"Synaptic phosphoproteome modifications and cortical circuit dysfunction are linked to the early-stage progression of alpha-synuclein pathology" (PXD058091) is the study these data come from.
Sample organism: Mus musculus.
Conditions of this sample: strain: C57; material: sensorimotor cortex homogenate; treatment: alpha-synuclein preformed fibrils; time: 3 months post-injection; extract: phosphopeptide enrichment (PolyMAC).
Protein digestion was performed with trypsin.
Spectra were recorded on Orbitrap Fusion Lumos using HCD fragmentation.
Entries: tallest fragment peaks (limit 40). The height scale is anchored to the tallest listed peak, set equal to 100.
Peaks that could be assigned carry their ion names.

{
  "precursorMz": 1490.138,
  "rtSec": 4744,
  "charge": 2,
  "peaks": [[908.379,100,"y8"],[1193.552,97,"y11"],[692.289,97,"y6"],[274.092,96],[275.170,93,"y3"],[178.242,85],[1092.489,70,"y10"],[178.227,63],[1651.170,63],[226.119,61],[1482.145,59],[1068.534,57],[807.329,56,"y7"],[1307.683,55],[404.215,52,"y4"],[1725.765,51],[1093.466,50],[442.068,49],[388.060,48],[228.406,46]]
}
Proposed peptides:
  TVC(+57.02)TYWEDFHSC(+57.02)TVTALTDC(+57.02)QEGAK	90%
Modifications: carbamidomethylation on C3, carbamidomethylation on C12 and carbamidomethylation on C20; Explained intensity: 42%; Backbone bonds with an ion: 7 of 24; Protein: Neuritin (Nrn1, Q8CFV4); Residues the ladder does not order: T1-V14, A16-L17, C20-Q21, G23-K25